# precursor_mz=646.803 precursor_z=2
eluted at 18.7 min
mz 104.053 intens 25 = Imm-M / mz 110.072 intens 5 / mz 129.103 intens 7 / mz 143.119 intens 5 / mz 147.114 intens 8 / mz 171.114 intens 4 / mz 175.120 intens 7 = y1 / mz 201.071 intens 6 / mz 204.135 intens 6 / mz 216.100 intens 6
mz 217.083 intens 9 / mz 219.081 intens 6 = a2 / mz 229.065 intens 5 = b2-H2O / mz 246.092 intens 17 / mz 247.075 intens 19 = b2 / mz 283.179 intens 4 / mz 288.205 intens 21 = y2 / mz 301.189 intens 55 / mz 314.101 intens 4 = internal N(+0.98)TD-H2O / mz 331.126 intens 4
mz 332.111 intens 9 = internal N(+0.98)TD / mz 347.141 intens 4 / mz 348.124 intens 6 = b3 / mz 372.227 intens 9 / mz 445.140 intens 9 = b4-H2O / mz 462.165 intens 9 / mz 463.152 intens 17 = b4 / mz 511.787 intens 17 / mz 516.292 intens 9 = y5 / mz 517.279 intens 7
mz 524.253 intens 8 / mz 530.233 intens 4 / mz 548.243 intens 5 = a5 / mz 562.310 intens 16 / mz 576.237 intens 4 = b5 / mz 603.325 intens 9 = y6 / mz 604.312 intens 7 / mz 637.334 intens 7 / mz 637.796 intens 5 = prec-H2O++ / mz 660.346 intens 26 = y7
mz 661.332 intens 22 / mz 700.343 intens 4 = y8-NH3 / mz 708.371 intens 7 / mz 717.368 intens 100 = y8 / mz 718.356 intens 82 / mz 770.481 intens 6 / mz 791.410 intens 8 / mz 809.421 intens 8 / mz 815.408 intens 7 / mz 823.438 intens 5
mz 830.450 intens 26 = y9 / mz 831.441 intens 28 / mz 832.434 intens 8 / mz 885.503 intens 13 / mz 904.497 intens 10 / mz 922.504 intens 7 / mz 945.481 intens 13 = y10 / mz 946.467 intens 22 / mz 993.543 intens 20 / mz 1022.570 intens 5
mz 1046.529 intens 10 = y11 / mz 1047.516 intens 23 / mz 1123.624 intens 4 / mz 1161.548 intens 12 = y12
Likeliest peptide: MN(+0.98)TDLGGSGGNLR
Conf.: more likely than not
Other possibilities: none found
Precursor neutral mass: 1291.591 Da

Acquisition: Protein cleavage by trypsin. MS2 spectra: HCD, acquired on Orbitrap Exploris 480.